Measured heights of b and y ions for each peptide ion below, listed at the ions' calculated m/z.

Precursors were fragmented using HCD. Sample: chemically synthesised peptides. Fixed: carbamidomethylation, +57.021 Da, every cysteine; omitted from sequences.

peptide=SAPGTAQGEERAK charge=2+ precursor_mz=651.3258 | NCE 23
    147.113 / 5 "y1"
    159.076 / 10 "b2"
    218.150 / 6 "y2"
    256.129 / 8 "b3"
    374.251 / 9 "y3"
    414.198 / 6 "b5"
    485.235 / 7 "b6"
    495.254 / 5 "y9++"
    503.294 / 12 "y4"
    572.291 / 999 "y11++"
    578.273 / 7 "b12++"
    607.810 / 16 "y12++"
    613.294 / 9 "b7"
    632.336 / 4 "y5"
    689.358 / 24 "y6"
    799.358 / 7 "b9"
    817.416 / 22 "y7"
    888.453 / 22 "y8"
    928.401 / 4 "b10"
    989.501 / 7 "y9"
    1046.522 / 12 "y10"
    1143.575 / 24 "y11"
    1155.539 / 7 "b12"

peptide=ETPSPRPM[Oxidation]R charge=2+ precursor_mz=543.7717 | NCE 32
    175.119 / 251 "y1"
    231.098 / 96 "b2"
    336.684 / 94 "y5++"
    419.207 / 112 "y3"
    428.727 / 358 "y7++"
    479.250 / 999 "y8++"
    668.336 / 86 "b6"
    856.446 / 75 "y7"
    912.424 / 94 "b8"

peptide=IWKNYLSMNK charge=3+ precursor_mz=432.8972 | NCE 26
    147.113 / 142 "y1"
    240.118 / 20 "y4++"
    261.156 / 249 "y2"
    300.171 / 64 "b2"
    353.190 / 41 "b5++"
    392.196 / 141 "y3"
    479.228 / 885 "y4"
    499.260 / 392 "y8++"
    542.309 / 65 "b4"
    592.300 / 999 "y9++"
    705.372 / 170 "b5"
    755.376 / 114 "y6"
    869.419 / 470 "y7"
    997.514 / 60 "y8"

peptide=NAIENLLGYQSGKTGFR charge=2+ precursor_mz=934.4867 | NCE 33
    175.119 / 195 "y1"
    186.087 / 220 "b2"
    299.171 / 235 "b3"
    428.214 / 147 "b4"
    480.257 / 89 "y4"
    542.257 / 81 "b5"
    655.341 / 151 "b6"
    665.373 / 97 "y6"
    752.405 / 120 "y7"
    880.464 / 123 "y8"
    1043.527 / 205 "y9"
    1100.548 / 999 "y10"
    1213.632 / 607 "y11"
    1326.716 / 121 "y12"
    1440.759 / 156 "y13"
    1569.802 / 260 "y14"

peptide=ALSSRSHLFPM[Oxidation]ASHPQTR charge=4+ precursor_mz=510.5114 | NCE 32
    175.119 / 61 "y1"
    185.128 / 167 "b2"
    251.143 / 257 "y4++"
    272.160 / 17 "b3"
    276.167 / 30 "y2"
    319.672 / 35 "y5++"
    347.503 / 171 "y9+++"
    363.188 / 22 "y6++"
    370.196 / 296 "b7++"
    396.526 / 45 "y10+++"
    398.707 / 26 "y7++"
    404.225 / 79 "y3"
    426.738 / 328 "b8++"
    472.224 / 99 "y8++"
    500.272 / 161 "b9++"
    501.278 / 545 "y4"
    513.589 / 31 "b14+++"
    520.751 / 999 "y9++"
    548.799 / 28 "b10++"
    589.962 / 61 "y15+++"
    594.285 / 249 "y10++"
    602.326 / 57 "b6"
    618.972 / 859 "y16+++"
    622.309 / 48 "b17+++"
    622.316 / 48 "b11++"
    638.337 / 128 "y5"
    650.827 / 37 "y11++"
    656.667 / 72 "y17+++"
    657.835 / 35 "b12++"
    701.351 / 71 "b13++"
    725.369 / 64 "y6"
    739.385 / 257 "b7"
    796.406 / 102 "y7"
    852.469 / 83 "b8"
    999.537 / 84 "b9"
    1040.494 / 36 "y9"

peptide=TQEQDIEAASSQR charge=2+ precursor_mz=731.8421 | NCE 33
    175.119 / 187 "y1"
    230.114 / 947 "b2"
    359.156 / 230 "b3"
    477.242 / 372 "y4"
    548.279 / 184 "y5"
    619.316 / 286 "y6"
    715.326 / 206 "b6"
    748.358 / 735 "y7"
    861.442 / 393 "y8"
    976.469 / 646 "y9"
    1104.528 / 444 "y10"
    1233.571 / 999 "y11"

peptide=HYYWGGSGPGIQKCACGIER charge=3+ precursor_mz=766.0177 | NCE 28
    175.119 / 52 "y1"
    301.130 / 620 "b2"
    304.162 / 20 "y2"
    433.186 / 16 "y7++"
    464.193 / 125 "b3"
    474.267 / 28 "y4"
    497.234 / 55 "y8++"
    531.725 / 29 "b10++"
    617.805 / 16 "y10++"
    634.298 / 56 "y5"
    650.272 / 53 "b4"
    694.842 / 110 "y12++"
    705.335 / 75 "y6"
    723.353 / 73 "y13++"
    766.869 / 280 "y14++"
    795.380 / 54 "y15++"
    796.359 / 29 "b14++"
    823.891 / 305 "y16++"
    851.347 / 25 "b7"
    865.365 / 196 "y7"
    908.369 / 74 "b8"
    916.930 / 449 "y17++"
    993.460 / 143 "y8"
    998.462 / 999 "y18++"
    1062.443 / 103 "b10"
    1079.994 / 380 "y19++"
    1121.519 / 120 "y9"
    1175.527 / 65 "b11"
    1303.585 / 27 "b12"

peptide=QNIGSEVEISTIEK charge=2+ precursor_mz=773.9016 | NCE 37
    147.113 / 342 "y1"
    243.109 / 999 "b2"
    276.155 / 433 "y2"
    356.193 / 186 "b3"
    389.239 / 380 "y3"
    490.287 / 339 "y4"
    577.319 / 868 "y5"
    690.403 / 326 "y6"
    728.357 / 71 "b7"
    819.446 / 429 "y7"
    918.514 / 249 "y8"
    1047.557 / 90 "y9"
    1134.589 / 76 "y10"
    1191.610 / 453 "y11"
    1304.694 / 84 "y12"

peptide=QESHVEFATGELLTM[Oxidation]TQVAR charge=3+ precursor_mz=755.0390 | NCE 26
    175.119 / 135 "y1"
    246.156 / 188 "y2"
    345.224 / 124 "y3"
    411.711 / 140 "y7++"
    468.253 / 201 "y8++"
    473.283 / 129 "y4"
    515.235 / 35 "b9++"
    543.746 / 41 "b10++"
    574.331 / 329 "y5"
    589.316 / 32 "y10++"
    608.267 / 666 "b11++"
    664.810 / 274 "b12++"
    668.350 / 34 "y12++"
    710.310 / 52 "b6"
    721.366 / 364 "y6"
    771.875 / 137 "b14++"
    822.414 / 999 "y7"
    857.379 / 91 "b7"
    928.416 / 116 "b8"
    935.498 / 491 "y8"
    1029.464 / 51 "b9"
    1048.582 / 39 "y9"
    1215.528 / 275 "b11"

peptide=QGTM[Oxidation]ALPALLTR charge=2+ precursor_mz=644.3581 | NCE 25
    175.119 / 25 "y1"
    186.087 / 19 "b2"
    276.167 / 47 "y2"
    287.135 / 25 "b3"
    389.251 / 58 "y3"
    434.170 / 20 "b4"
    501.294 / 6 "y9++"
    502.335 / 21 "y4"
    505.208 / 27 "b5"
    551.818 / 45 "y10++"
    573.372 / 20 "y5"
    618.292 / 71 "b6"
    670.425 / 999 "y6"
    783.509 / 160 "y7"
    854.546 / 143 "y8"
    899.466 / 5 "b9"
    1001.581 / 50 "y9"
    1012.550 / 5 "b10"
    1102.629 / 19 "y10"
    1159.650 / 19 "y11"

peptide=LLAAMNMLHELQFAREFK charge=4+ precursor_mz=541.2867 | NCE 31
    147.113 / 106 "y1"
    227.175 / 644 "b2"
    294.181 / 252 "y2"
    298.213 / 96 "b3"
    325.685 / 8 "y5++"
    399.219 / 31 "y6++"
    435.563 / 9 "y10+++"
    463.248 / 14 "y7++"
    473.258 / 13 "y11+++"
    519.790 / 51 "y8++"
    554.952 / 104 "y13+++"
    579.325 / 60 "y4"
    584.311 / 94 "y9++"
    598.632 / 381 "y14+++"
    614.333 / 9 "b6"
    622.311 / 371 "y15+++"
    645.990 / 560 "y16+++"
    650.362 / 114 "y5"
    652.841 / 632 "y10++"
    683.685 / 32 "y17+++"
    709.383 / 508 "y11++"
    745.374 / 28 "b7"
    774.903 / 390 "y12++"
    797.430 / 227 "y6"
    831.925 / 999 "y13++"
    897.445 / 879 "y14++"
    925.489 / 158 "y7"
    932.964 / 409 "y15++"
    968.482 / 133 "y16++"
    1038.573 / 137 "y8"
    1167.616 / 120 "y9"
    1304.675 / 84 "y10"

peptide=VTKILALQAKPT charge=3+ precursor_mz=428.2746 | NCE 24
    120.066 / 37 "y1"
    201.123 / 182 "b2"
    208.629 / 11 "y4++"
    217.118 / 999 "y2"
    221.655 / 2 "b4++"
    272.658 / 216 "y5++"
    278.197 / 25 "b5++"
    313.715 / 148 "b6++"
    329.200 / 327 "y6++"
    345.213 / 187 "y3"
    364.719 / 29 "y7++"
    370.257 / 134 "b7++"
    416.250 / 669 "y4"
    421.261 / 7 "y8++"
    434.287 / 63 "b8++"
    442.302 / 78 "b4"
    469.805 / 4 "b9++"
    477.803 / 6 "y9++"
    541.850 / 233 "y10++"
    544.309 / 611 "y5"
    555.386 / 85 "b5"
    592.374 / 381 "y11++"
    626.424 / 658 "b6"
    657.393 / 99 "y6"
    728.430 / 44 "y7"
    739.508 / 125 "b7"
    841.514 / 41 "y8"
    867.566 / 12 "b8"
    938.603 / 9 "b9"
    954.598 / 38 "y9"

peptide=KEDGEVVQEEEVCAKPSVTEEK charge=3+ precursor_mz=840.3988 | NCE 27
    147.113 / 221 "y1"
    258.145 / 256 "b2"
    276.155 / 361 "y2"
    373.172 / 239 "b3"
    506.246 / 119 "y4"
    574.784 / 175 "y10++"
    624.319 / 149 "y11++"
    658.304 / 437 "b6"
    688.840 / 189 "y12++"
    757.373 / 249 "b7"
    789.399 / 999 "y7"
    881.912 / 172 "y15++"
    917.494 / 215 "y8"
    931.446 / 191 "y16++"
    988.531 / 238 "y9"
    1014.474 / 199 "b9"
    1074.012 / 205 "y19++"
    1148.562 / 174 "y10"
    1272.559 / 181 "b11"
    1371.627 / 146 "b12"

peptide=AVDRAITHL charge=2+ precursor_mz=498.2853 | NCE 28
    132.102 / 35 "y1"
    171.113 / 50 "b2"
    269.161 / 411 "y2"
    355.719 / 111 "y6++"
    364.208 / 25 "b7++"
    370.208 / 146 "y3"
    432.738 / 733 "b8++"
    442.241 / 223 "b4"
    462.767 / 30 "y8++"
    513.278 / 53 "b5"
    554.330 / 29 "y5"
    626.362 / 282 "b6"
    727.410 / 999 "b7"
    825.458 / 101 "y7"
    864.469 / 121 "b8"